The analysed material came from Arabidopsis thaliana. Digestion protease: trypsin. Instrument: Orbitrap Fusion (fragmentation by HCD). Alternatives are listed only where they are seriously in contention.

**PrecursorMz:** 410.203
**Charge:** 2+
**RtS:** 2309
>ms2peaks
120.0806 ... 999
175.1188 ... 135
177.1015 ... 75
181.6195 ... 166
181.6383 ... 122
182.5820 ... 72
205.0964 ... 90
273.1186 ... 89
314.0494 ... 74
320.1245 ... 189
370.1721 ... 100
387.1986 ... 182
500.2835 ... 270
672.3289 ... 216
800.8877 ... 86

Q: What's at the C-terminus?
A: Residue: arginine (R).

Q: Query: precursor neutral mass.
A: 818.391 Da [(m/z − 1.00728) × 2].

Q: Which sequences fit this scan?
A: FGDLPDR
Conf.: almost certain, 99%
Runners-up: none

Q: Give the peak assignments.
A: Imm-F at 120.0806 | y1 at 175.1188 | a2 at 177.1015 | b2 at 205.0964 | y2-NH3 at 273.1186 | b3 at 320.1245 | y3-NH3 at 370.1721 | y3 at 387.1986 | y4 at 500.2835 | y6 at 672.3289

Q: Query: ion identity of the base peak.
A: At m/z 120.0806 the ion is Imm-F, which denotes the immonium ion of phenylalanine.

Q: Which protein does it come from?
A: Histone-lysine N-methyltransferase SUVR5 (SUVR5, O64827), residues 995 to 1001; the same sequence is also encoded elsewhere (other genes: 4).